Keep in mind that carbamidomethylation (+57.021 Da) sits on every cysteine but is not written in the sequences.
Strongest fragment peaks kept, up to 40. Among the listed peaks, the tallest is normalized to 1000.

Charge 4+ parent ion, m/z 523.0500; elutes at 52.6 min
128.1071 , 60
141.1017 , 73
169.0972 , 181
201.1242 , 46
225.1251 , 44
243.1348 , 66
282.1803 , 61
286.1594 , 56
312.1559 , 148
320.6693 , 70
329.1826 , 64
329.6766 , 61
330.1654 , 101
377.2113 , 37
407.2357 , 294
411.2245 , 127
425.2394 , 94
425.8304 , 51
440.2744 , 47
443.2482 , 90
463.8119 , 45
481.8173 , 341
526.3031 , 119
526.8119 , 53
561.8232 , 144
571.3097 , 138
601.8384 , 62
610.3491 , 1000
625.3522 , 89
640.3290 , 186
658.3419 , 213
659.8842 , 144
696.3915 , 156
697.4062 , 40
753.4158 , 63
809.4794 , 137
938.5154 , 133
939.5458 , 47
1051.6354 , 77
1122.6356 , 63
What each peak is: 128.1071 [a1], 141.1017 [internal PA-28], 169.0972 [internal PA], 201.1242 [internal SI], 225.1251 [b2-18], 243.1348 [b2], 282.1803 [internal PAL], 312.1559 [b3-18], 329.1826 [internal SIQ], 330.1654 [b3], 407.2357 [y11^3+], 411.2245 [internal PALE], 425.2394 [b4-18], 440.2744 [y3], 443.2482 [b4], 526.3031 [y9^2+], 561.8232 [y10^2+], 571.3097 [b5], 601.8384 [y11-17^2+], 610.3491 [y11^2+], 625.3522 [y5], 640.3290 [b6-18], 658.3419 [b6], 659.8842 [y12^2+], 696.3915 [y6], 753.4158 [b7-18], 809.4794 [y7], 938.5154 [y8], 1122.6356 [y10]
Suggested sequence: [Acetyl]-ISSIQSIVPALEIANAHRK
Probability correct: 0.99
Chemical formula: C92H157N27O28 | Bond coverage: 14 of 18 | From protein: 60 kDa heat shock protein, mitochondrial (HSPD1, P10809) | Protein positions: 251-269

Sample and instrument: Sample origin: Homo sapiens. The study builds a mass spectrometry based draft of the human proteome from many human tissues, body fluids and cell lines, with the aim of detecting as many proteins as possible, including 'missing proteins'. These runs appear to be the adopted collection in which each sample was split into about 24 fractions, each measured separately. The digestion used trypsin. MS2 fragmentation method: HCD.